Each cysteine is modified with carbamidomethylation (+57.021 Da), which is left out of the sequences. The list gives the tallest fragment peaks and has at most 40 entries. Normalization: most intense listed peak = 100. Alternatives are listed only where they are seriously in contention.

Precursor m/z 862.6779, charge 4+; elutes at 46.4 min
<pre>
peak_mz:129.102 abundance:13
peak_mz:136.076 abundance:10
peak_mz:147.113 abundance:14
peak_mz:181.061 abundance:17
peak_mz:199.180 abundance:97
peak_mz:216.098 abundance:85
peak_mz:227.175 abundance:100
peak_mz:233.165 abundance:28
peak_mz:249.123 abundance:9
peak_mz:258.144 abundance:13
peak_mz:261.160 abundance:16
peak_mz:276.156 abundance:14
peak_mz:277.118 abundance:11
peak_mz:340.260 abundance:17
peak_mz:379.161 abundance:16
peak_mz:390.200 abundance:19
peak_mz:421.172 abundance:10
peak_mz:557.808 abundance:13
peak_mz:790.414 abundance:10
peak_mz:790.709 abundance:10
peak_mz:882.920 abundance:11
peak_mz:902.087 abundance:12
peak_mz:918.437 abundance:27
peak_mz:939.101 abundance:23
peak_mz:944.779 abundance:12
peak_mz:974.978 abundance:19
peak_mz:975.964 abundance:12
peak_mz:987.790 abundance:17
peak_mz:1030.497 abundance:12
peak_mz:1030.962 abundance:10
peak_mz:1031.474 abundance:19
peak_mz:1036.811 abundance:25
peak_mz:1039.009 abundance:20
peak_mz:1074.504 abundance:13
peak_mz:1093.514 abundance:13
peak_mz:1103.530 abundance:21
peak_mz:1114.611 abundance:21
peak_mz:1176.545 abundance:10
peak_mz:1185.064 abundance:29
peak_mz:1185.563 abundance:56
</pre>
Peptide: IIIFEQENFQGHSHELN(-nh3)GPCPNLKETGVEK (prob. 0.30) or IIIFEQEN(-nh3)FQGHSHELNGPCPNLKETGVEK (prob. 0.05)
Precursor neutral mass: 3446.682 Da
What each peak is, taking the likeliest candidate: y1 at 147.113; y2 at 276.156; y10 at 1114.611; y10(2+) at 557.808; y20(2+) at 1093.514; y24(3+) at 902.087; y25(3+) at 944.779; y26(3+) at 987.790; y27(3+) at 1036.811; y28(3+) at 1074.504; b2 at 227.175; b3 at 340.260; y1-H2O at 129.102; y2-H2O at 258.144; a2 at 199.180; internal-IF-CO at 233.165; internal-FE-CO at 249.123; internal-IF at 261.160; internal-FE at 277.118; internal-IFE at 390.200

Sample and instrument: The sample analysed here came from Homo sapiens. The sample was digested using trypsin. Spectra were recorded on Q Exactive using HCD fragmentation.